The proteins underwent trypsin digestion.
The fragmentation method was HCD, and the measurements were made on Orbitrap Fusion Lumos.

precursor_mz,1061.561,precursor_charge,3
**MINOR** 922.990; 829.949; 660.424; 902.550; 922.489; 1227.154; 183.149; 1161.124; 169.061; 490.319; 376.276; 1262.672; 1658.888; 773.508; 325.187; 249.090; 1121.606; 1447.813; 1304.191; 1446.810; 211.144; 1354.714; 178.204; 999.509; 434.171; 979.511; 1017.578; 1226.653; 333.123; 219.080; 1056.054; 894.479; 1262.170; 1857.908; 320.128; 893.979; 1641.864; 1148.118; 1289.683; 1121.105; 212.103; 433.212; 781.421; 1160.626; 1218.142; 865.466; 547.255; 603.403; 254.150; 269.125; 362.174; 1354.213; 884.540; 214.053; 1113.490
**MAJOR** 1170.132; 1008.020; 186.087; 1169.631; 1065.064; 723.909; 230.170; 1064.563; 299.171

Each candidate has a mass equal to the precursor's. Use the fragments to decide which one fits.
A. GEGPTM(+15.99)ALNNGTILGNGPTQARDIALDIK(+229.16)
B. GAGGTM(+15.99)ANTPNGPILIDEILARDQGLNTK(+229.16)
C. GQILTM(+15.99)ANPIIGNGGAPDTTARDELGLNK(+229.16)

C fits best. Counting the matched b and y ions gives 1 for A, 2 for B and 24 for C.

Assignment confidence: secure
Fragment annotation: 376.276 (y1), 490.319 (y2), 603.403 (y3), 660.424 (y4), 773.508 (y5), 902.550 (y6), 1017.578 (y7), 1446.810 (y11), 723.909 (y11++), 781.421 (y12++), 1658.888 (y13), 829.949 (y13++), 865.466 (y14++), 893.979 (y15++), 922.489 (y16++), 979.511 (y17++), 1008.020 (y18++), 1064.563 (y19++), 1121.105 (y20++), 1169.631 (y21++), 1226.653 (y22++), 1262.170 (y23++), 186.087 (b2), 299.171 (b3), 884.540 (y6-H2O), 1641.864 (y13-NH3), 999.509 (y18-NH3++), 1056.054 (y19-NH3++), 1160.626 (y21-H2O++), 1161.124 (y21-NH3++), 1218.142 (y22-NH3++), 169.061 (b2-NH3), 183.149 (internal PI-CO), 211.144 (internal PI), 212.103 (internal NP), 219.080 (internal M(+15.99)A), 249.090 (internal TM(+15.99)), 320.128 (internal TM(+15.99)A), 325.187 (internal NPI), 333.123 (internal M(+15.99)AN), 362.174 (internal LTM(+15.99)), 433.212 (internal LTM(+15.99)A), 434.171 (internal TM(+15.99)AN), 230.170 (tag ion), 894.479 (y15++ isotope), 922.990 (y16++ isotope), 1065.064 (y19++ isotope), 1121.606 (y20++ isotope), 1170.132 (y21++ isotope), 1227.154 (y22++ isotope), 1262.672 (y23++ isotope), 1447.813 (y11 isotope)